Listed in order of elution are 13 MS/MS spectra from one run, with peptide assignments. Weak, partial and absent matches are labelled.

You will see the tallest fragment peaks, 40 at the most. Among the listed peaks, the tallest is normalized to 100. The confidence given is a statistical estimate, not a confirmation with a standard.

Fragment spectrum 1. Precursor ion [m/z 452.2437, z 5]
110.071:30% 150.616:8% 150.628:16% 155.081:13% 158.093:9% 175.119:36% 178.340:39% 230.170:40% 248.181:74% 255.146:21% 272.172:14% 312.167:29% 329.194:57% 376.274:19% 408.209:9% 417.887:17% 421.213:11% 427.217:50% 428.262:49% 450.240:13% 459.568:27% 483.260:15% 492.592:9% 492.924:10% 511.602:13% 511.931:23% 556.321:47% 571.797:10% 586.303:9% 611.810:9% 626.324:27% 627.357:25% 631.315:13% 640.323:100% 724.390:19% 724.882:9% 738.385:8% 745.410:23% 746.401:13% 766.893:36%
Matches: unknown

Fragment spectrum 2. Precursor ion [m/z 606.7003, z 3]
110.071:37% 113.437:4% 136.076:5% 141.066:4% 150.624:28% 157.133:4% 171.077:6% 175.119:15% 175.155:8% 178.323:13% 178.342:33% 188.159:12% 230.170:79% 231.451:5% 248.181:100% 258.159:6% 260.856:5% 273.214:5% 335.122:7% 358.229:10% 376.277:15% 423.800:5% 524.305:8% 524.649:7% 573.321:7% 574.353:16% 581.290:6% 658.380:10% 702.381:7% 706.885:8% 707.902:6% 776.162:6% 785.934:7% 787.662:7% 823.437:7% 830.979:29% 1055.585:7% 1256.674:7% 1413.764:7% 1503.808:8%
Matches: unassigned

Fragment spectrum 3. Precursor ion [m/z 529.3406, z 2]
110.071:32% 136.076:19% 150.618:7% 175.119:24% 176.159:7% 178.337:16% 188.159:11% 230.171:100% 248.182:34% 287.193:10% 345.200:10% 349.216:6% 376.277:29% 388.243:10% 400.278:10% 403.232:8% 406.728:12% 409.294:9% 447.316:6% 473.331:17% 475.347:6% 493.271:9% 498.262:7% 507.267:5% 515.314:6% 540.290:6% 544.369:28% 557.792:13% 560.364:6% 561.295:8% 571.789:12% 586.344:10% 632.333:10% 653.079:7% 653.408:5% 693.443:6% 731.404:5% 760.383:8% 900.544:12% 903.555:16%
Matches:
  (+229.16)-AVGGPAK(+229.16)	50%
Peak labels:
- tag ion, 230.171
- y(1)+, 376.277
- b(2)+, 400.278
- y(2)+, 447.316
- y(3)+, 544.369

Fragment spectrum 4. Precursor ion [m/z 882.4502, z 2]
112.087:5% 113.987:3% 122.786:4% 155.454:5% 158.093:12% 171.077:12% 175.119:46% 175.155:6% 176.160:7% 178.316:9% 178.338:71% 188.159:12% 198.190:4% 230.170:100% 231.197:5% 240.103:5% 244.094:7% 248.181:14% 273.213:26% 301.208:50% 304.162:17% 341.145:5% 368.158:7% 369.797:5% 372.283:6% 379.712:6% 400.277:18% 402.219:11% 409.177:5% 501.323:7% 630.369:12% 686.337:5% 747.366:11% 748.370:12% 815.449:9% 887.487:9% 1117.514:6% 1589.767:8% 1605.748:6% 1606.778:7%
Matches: unknown

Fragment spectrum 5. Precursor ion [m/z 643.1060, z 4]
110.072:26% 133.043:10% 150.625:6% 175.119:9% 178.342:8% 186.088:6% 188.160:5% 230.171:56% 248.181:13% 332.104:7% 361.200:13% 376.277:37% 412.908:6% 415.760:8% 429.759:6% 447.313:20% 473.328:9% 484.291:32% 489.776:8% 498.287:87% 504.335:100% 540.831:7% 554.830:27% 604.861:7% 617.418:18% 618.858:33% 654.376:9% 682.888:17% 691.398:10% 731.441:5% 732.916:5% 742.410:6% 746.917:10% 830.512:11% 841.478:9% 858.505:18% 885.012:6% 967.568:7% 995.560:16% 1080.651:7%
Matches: not identified

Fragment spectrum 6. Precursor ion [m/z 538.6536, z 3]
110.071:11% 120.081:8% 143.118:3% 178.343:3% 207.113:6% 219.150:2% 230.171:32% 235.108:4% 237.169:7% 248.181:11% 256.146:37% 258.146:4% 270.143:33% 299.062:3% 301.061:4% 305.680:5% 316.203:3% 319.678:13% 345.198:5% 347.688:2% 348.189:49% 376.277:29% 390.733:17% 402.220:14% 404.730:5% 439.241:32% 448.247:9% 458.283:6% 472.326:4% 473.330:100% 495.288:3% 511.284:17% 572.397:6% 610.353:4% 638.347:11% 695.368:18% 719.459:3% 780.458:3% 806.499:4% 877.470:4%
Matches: unassigned

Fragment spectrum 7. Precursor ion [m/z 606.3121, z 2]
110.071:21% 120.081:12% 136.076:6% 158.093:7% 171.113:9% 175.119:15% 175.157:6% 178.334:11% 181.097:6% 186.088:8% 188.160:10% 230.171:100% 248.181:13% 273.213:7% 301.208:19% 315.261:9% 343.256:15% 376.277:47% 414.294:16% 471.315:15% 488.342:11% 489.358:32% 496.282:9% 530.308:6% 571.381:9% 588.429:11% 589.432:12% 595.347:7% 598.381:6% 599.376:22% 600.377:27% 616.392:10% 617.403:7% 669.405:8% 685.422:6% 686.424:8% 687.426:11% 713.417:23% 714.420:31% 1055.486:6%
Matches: not identified

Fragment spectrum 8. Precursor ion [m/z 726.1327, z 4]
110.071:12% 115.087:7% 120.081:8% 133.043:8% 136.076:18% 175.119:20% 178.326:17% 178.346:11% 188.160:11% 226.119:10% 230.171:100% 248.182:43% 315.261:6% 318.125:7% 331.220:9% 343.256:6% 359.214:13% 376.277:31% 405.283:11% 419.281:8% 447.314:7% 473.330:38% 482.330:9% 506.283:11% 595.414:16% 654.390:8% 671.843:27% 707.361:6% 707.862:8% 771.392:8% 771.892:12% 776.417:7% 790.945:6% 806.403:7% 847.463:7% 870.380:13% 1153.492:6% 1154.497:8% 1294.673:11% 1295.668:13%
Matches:
  (+229.16)-K(+229.16)C(+57.02)SYTEDAQC(+57.02)IDGTIEVPK(+229.16)	85%
Peak labels:
- Imm-C(cam), 133.043
- Imm-Y, 136.076
- tag ion, 230.171
- y(1)+, 376.277
- y(2)+, 473.330
- b(7)++, 671.843
- b(8)++, 707.361
- b(8)++ isotope, 707.862
- b(9)++, 771.392
- b(9)++ isotope, 771.892

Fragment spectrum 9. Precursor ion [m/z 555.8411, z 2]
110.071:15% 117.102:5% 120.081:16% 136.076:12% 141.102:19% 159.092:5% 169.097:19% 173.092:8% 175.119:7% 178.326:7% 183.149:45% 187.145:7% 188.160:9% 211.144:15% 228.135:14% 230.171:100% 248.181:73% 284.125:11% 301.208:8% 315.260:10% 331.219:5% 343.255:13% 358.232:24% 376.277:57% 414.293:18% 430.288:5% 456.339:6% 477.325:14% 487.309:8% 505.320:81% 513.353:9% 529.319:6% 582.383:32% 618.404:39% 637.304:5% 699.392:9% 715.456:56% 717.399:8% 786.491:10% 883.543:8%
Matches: unassigned

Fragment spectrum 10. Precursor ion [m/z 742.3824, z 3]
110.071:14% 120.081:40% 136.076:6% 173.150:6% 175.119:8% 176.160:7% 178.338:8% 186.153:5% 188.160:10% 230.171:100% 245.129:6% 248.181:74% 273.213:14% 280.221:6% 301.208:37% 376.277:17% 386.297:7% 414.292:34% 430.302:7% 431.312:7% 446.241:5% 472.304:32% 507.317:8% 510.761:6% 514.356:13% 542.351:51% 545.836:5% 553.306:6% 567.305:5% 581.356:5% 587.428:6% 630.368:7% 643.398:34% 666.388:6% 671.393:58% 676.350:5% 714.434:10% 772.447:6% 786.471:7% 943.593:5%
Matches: unknown

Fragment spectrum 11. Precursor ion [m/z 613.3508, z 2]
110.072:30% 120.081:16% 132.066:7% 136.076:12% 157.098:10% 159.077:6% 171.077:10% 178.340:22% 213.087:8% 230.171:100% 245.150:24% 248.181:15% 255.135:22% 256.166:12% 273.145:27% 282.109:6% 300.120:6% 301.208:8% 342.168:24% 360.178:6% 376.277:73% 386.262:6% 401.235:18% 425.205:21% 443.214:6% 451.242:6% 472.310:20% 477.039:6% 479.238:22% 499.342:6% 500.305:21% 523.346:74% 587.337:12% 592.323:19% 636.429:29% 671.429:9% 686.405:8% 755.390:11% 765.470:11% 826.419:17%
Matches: unidentified

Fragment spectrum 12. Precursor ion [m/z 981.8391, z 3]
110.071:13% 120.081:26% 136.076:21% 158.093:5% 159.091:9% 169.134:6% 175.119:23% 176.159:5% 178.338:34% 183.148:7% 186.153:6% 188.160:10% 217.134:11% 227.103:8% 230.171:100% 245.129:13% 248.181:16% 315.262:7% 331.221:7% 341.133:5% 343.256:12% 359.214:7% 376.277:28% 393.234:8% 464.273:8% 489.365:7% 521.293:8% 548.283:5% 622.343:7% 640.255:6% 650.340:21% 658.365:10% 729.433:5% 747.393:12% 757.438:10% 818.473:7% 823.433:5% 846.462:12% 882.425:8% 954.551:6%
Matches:
  (+229.16)-YAGEPVPFIEPPESFEFYAQQLR	70%
Peak labels:
- Imm-F, 120.081
- Imm-Y, 136.076
- y(1)-NH3+, 158.093
- y(1)+, 175.119
- tag ion, 230.171
- b(1)+, 393.234
- b(2)+, 464.273
- b(3)+, 521.293
- a(4)+, 622.343
- b(4)+, 650.340
- b(5)+, 747.393
- b(6)+, 846.462

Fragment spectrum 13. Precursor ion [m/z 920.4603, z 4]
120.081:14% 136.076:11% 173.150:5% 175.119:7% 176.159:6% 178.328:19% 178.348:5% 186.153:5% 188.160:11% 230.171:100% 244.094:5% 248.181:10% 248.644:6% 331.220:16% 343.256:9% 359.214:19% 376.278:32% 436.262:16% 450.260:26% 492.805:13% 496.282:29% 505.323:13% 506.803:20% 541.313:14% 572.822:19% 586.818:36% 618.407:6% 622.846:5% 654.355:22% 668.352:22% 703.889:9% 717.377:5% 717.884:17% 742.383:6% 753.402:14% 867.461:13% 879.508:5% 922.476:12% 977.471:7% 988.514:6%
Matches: unassigned

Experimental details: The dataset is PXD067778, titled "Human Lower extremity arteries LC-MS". The sample is from Homo sapiens. The study screens proteins in lower extremity arteries from patients with type 2 diabetes and from non-diabetic controls to find therapeutic targets for diabetic vascular complications. Three diabetic and three control artery samples, obtained at amputation, were labelled with a 6-plex TMT and measured together in repeated injections. Conditions of this sample: material: lower extremity artery. Proteins were subjected to digestion with trypsin. Fragment spectra were generated by HCD and measured on TripleTOF 5600.